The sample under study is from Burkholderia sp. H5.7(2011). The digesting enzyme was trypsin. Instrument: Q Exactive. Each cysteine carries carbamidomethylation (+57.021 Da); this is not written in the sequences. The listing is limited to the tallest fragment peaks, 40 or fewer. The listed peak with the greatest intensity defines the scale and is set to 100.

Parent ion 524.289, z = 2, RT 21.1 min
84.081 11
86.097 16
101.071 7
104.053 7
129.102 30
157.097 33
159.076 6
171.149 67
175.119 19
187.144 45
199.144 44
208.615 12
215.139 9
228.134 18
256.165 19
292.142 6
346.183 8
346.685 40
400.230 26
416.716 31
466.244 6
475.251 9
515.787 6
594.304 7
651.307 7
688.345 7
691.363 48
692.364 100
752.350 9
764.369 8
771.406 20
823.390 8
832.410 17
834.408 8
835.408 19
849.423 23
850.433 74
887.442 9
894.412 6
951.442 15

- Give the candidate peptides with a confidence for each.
  VVGTPGHPGAR, 0.99

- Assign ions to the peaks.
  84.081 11 unassigned
86.097 16 unassigned
101.071 7 unassigned
104.053 7 unassigned
129.102 30 unassigned
157.097 33 unassigned
159.076 6 unassigned
171.149 67 a(2)
175.119 19 y(1)
187.144 45 unassigned
199.144 44 b(2)
208.615 12 unassigned
215.139 9 unassigned
228.134 18 unassigned
256.165 19 b(3)
292.142 6 int(PGH)
346.183 8 y(7)++
346.685 40 unassigned
400.230 26 y(4)
416.716 31 unassigned
466.244 6 y(10)-NH3++
475.251 9 unassigned
515.787 6 unassigned
594.304 7 y(6)
651.307 7 unassigned
688.345 7 unassigned
691.363 48 y(7)
692.364 100 unassigned
752.350 9 unassigned
764.369 8 unassigned
771.406 20 unassigned
823.390 8 unassigned
832.410 17 y(9)-NH3
834.408 8 unassigned
835.408 19 unassigned
849.423 23 y(9)
850.433 74 unassigned
887.442 9 unassigned
894.412 6 unassigned
951.442 15 unassigned

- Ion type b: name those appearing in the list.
  b2 and b3.

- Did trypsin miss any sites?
  There are none.

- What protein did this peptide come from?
  N-acetylmuramoyl-L-alanine amidase (C5615_17910, A0A2S8IQL9, Burkholderia cepacia), residues 748 to 758.